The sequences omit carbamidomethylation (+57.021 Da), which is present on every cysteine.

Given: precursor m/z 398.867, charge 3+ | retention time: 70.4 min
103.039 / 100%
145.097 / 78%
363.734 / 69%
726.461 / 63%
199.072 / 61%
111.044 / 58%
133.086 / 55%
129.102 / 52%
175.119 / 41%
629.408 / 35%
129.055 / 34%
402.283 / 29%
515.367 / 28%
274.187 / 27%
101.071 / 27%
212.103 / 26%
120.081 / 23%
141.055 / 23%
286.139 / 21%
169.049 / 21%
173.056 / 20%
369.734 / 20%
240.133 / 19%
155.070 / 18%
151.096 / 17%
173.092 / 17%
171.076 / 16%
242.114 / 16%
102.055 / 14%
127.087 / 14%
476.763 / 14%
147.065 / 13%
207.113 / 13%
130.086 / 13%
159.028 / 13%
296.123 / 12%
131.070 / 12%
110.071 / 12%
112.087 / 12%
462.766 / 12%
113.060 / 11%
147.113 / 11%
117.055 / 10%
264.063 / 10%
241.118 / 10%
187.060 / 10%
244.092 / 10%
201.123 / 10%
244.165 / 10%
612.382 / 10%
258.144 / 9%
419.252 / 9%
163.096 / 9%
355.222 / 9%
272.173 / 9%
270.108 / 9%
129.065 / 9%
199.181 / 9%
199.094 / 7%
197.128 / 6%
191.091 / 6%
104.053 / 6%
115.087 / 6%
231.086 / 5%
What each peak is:
175.12 → y1 +R
274.19 → y2 +V
402.28 → y3 +K
515.37 → y4 +L
629.41 → y5 +N
726.46 → y6 +P
363.73 → y6²⁺
173.09 → b2 +TA
612.38 → y5-NH3
355.22 → y6-NH3²⁺
419.25 → y7-H2O²⁺
462.77 → y8-H3PO4²⁺
242.11 → b3-H3PO4
145.10 → a2
102.06 → E immonium
112.09 → R-NH3 immonium
Sequences that fit:
* TAS[Phospho]EPNLKVR - 0.99
Modifications: phosphorylation on S3 | Chemical formula: C47H84N15O19P | Calculated monoisotopic mass: 1193.5806 Da | Residues the ladder does not order: T1-A2, S3-E4

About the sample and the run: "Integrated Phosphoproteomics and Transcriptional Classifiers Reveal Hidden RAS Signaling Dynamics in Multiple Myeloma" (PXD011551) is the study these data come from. Sampled organism(s): Homo sapiens. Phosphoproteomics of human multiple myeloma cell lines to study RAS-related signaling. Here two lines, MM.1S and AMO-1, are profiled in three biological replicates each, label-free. Experimental condition: health: multiple myeloma; strain: AMO-1; extract: phosphopeptide enrichment (Fe3+-IMAC). Proteolytic enzyme: trypsin. Instrument used: Q Exactive Plus. Fragmentation used: HCD.